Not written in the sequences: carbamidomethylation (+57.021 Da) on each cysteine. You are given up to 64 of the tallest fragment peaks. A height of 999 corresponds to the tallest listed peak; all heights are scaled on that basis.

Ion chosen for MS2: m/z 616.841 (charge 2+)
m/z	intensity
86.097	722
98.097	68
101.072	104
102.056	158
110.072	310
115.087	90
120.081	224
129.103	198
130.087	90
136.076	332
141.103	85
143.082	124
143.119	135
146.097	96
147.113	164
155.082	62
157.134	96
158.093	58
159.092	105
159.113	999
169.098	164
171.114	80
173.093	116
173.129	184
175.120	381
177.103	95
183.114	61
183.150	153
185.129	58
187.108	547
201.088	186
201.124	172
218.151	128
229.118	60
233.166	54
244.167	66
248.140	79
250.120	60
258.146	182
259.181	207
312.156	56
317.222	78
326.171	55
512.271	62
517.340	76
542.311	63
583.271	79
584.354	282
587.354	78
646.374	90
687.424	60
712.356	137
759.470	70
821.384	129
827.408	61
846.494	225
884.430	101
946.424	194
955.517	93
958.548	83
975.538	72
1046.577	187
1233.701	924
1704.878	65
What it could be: {"SVAESLETVVAK": "very strong"}
Mods: none; Molecular formula: C53H93N13O20; Bonds covered: 9 of 11; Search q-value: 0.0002; Precursor neutral mass: 1231.667 Da; Residues whose order the peaks leave open: S1-V2, T8-V9
Labelled peaks: y1 = 147.113, y2 = 218.151, y3 = 317.222, y5 = 517.340, y6 = 646.374, y7 = 759.470, y8 = 846.494, y9 = 975.538, y10 = 1046.577, b2 = 187.108, b3 = 258.146, y1-H2O = 129.103, y1-NH3 = 130.087, y2-NH3 = 201.124, b2-H2O = 169.098, a2 = 159.113, imm L/I = 86.097, imm E = 102.056

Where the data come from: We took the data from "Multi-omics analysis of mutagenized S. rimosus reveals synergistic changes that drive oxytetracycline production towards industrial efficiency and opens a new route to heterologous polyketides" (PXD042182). The sample comes from Streptomyces rimosus subsp. rimosus. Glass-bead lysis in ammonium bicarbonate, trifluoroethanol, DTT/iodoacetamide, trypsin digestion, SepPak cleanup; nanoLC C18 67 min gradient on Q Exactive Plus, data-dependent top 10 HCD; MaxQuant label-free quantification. Recorded for this sample: material: cells. The protease used was trypsin. The software merged each recognised isotope cluster into one peak at charge 1.